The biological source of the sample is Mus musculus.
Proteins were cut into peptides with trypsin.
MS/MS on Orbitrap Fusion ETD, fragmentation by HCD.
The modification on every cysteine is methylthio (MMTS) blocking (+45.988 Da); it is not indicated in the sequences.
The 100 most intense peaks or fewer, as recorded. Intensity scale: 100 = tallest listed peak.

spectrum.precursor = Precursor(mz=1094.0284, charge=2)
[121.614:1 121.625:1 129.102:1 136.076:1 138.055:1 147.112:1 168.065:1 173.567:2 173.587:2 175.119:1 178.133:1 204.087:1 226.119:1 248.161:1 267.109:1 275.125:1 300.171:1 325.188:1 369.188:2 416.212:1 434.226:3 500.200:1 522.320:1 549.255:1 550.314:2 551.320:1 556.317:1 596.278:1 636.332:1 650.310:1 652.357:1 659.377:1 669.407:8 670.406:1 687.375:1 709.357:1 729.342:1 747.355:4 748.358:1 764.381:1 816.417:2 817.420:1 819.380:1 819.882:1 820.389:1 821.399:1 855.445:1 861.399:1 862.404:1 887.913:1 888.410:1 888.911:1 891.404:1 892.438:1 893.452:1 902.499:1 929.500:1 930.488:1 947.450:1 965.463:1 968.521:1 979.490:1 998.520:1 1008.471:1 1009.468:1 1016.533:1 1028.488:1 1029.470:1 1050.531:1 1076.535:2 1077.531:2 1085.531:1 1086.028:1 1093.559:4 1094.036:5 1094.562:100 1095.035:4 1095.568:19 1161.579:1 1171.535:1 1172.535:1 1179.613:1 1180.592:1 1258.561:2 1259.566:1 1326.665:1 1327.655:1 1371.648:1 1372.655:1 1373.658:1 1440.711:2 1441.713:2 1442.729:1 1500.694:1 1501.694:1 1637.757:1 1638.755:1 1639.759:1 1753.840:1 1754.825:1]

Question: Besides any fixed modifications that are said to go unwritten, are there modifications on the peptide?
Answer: No, none.

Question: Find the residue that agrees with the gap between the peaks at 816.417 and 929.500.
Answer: It works out to 113.083, which fits leucine or isoleucine (L/I) (residue mass 113.084).

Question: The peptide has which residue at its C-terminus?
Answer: Lysine, written K.

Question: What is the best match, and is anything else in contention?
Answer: LWLHHELSYFNPTDGETK
Estimated confidence: 0.99

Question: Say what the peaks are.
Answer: 147.112 y(1) +K, 248.161 y(2) +T, 434.226 y(4) +GE, 549.255 y(5) +D, 650.310 y(6) +T, 747.355 y(7) +P, 861.399 y(8) +N, 1008.471 y(9) +F, 1171.535 y(10) +Y, 1258.561 y(11) +S, 1371.648 y(12) +L, 1500.694 y(13) +E, 1637.757 y(14) +H, 819.380 y(14)(2+), 887.913 y(15)(2+) +H, 300.171 b(2) +LW, 550.314 b(4) +LH, 687.375 b(5) +H, 816.417 b(6) +E, 929.500 b(7) +L, 1016.533 b(8) +S, 1179.613 b(9) +Y, 1326.665 b(10) +F, 1440.711 b(11) +N, 1753.840 b(14) +PTD, 129.102 y(1)-H2O, 416.212 y(4)-H2O, 729.342 y(7)-H2O, 1028.488 y(17)-H2O(2+), 998.520 b(8)-H2O, 1161.579 b(9)-H2O, 522.320 a(4), 659.377 a(5), 1085.531 p-NH3(2+), 1094.036 p(2+), 267.109 int(HE), 275.125 int(HH), 500.200 int(PTDGE), 136.076 Y immonium, 551.320 b(4) isotope, 748.358 y(7) isotope, 817.420 b(6) isotope, 819.882 y(14)(2+) isotope, 820.389 y(14)(2+) 2nd isotope, 862.404 y(8) isotope, 888.410 y(15)(2+) isotope, 888.911 y(15)(2+) 2nd isotope, 1009.468 y(9) isotope, 1086.028 p-NH3(2+) isotope, 1172.535 y(10) isotope, 1259.566 y(11) isotope, 1372.655 y(12) isotope, 1373.658 y(12) 2nd isotope, 1441.713 b(11) isotope, 1442.729 b(11) 2nd isotope, 1501.694 y(13) isotope, 1638.755 y(14) isotope, 1639.759 y(14) 2nd isotope

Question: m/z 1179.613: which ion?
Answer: Ion: b(9). m/z: 1179.613. Corresponds to the first 9 residues (LWLHHELSY), charge 1+.

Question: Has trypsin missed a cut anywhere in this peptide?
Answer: None present.

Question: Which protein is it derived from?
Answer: Androgen-binding protein (Scgb2b3, D2XZ38), residues 41 to 58; the same sequence is also encoded elsewhere (other genes: 1).